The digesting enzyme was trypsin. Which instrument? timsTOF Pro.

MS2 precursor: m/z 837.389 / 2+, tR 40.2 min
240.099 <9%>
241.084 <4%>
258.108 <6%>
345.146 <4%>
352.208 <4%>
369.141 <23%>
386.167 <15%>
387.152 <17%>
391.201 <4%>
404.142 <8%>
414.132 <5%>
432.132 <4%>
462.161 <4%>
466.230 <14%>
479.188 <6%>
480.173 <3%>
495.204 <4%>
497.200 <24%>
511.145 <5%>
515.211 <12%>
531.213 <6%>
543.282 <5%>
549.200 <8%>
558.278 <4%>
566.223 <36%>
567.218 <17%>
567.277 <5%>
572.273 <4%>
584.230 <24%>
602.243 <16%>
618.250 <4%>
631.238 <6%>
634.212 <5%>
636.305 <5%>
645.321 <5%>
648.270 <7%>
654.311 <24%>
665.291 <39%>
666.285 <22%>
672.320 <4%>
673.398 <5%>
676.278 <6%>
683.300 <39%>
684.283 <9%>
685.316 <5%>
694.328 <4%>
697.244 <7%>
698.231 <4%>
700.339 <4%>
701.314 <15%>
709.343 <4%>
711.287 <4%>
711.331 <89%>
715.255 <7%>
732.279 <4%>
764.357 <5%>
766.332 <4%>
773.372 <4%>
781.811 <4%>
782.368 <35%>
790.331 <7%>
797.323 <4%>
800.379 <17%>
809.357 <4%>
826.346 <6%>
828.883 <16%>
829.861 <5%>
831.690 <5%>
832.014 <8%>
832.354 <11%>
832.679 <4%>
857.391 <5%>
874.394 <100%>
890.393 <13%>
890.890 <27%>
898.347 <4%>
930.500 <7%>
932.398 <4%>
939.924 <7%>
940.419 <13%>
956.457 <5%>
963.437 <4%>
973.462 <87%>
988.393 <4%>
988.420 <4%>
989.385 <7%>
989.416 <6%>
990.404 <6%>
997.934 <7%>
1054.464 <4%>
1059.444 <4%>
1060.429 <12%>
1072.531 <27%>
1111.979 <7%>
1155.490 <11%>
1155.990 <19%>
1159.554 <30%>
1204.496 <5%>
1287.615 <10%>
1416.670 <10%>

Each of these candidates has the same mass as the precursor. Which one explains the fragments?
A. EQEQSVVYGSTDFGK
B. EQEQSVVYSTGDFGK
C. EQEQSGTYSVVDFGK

A, EQEQSVVYGSTDFGK.

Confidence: 99%
Annotated peaks:
- y8, 874.39
- y7, 711.33
- y9, 973.46
- b6-H2O, 683.30
- b7-H2O, 782.37
- y11, 1159.55
- y10, 1072.53
- y6, 654.31
- b5-H2O, 584.23
- b4-H2O, 497.20
- b3-H2O, 369.14
- b3, 387.15
- b7, 800.38
- b5, 602.24
- int QEQ, 386.17
- b6, 701.31
- y4, 466.23
- b4, 515.21
- y12, 1287.62
- y13, 1416.67
- b2-H2O, 240.10
- b6-NH3, 684.28
- b2, 258.11
- y6-H2O, 636.31
- y5, 567.28
- y14-NH3 2+, 764.36
- b8, 963.44
- b2-NH3, 241.08